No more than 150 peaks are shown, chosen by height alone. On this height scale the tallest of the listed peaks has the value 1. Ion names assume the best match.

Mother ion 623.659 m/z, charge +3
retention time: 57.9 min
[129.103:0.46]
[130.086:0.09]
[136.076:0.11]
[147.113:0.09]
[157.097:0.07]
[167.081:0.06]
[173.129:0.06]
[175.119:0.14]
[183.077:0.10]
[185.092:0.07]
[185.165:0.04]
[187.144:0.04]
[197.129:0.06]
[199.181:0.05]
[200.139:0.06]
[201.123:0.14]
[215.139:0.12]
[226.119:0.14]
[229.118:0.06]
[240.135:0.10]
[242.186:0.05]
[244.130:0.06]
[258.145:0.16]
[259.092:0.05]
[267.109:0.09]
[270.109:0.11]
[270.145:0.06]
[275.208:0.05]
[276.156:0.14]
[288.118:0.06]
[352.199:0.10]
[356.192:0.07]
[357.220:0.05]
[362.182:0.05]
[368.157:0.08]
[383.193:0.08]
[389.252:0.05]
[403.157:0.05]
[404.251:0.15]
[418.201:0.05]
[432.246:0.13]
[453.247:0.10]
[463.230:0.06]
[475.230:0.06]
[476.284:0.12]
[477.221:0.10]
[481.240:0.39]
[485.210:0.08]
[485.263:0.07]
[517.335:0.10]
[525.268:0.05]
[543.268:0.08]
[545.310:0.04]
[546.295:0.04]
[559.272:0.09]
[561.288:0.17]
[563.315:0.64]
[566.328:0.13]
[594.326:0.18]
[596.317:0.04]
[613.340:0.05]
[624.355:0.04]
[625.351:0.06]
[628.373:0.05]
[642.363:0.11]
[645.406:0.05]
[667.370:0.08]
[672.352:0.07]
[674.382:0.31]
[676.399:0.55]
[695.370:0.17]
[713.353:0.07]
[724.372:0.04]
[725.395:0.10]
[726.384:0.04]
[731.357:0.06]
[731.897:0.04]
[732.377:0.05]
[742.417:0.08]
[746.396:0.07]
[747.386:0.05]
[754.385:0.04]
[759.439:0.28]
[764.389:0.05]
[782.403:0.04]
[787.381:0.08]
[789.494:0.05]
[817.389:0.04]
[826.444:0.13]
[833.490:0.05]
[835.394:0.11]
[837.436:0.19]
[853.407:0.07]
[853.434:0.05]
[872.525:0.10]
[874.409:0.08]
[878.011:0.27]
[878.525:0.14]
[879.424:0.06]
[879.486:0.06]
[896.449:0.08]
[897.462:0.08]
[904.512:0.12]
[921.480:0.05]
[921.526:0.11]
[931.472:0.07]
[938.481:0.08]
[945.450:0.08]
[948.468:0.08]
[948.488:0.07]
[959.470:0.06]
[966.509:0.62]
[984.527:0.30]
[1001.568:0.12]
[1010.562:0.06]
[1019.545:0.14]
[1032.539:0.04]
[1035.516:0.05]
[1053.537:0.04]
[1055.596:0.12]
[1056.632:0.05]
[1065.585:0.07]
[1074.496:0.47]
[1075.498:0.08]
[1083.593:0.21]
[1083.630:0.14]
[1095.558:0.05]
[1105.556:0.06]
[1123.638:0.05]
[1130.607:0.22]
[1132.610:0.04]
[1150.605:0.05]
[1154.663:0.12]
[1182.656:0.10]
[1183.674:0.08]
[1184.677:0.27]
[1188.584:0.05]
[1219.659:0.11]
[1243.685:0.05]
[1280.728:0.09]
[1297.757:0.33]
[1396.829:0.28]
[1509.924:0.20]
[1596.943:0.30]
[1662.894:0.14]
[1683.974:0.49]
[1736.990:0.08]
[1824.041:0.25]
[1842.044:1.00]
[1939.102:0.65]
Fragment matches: {"147.11": "y1 +K", "276.16": "y2 +E", "432.25": "y4 +GV", "561.29": "y5 +E", "837.44": "y7 +YL", "938.48": "y8 +T", "543.27": "y14(3+)", "242.19": "b2 +LK", "1032.54": "b9", "129.10": "y1-H2O", "130.09": "y1-NH3", "258.15": "y2-H2O", "1105.56": "y10-H2O", "136.08": "immonium Y"}
Hits:
1) LKDIEFANTYLEGVEK (confidence 90%)
Modified residues: none; Formula: C85H133N19O28; Theoretical neutral mass: 1867.9567 Da; Matched intensity: 10%; Cleavages seen: 7 of 15; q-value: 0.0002; Source protein: Obg-like ATPase 1 (YBN5, A0A1D8PDE8); Order taken from the database: L1-K2, D3-N8, Y10-L11, G13-V14

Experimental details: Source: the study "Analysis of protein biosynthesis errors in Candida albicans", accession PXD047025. The biological source of the sample is Candida albicans. Sample details: strain: T0; genotype: wild type; material: cells; medium: YPD; time: exponential phase (OD 1.0-1.5). Protein digestion was performed with trypsin. Recorded on Q Exactive.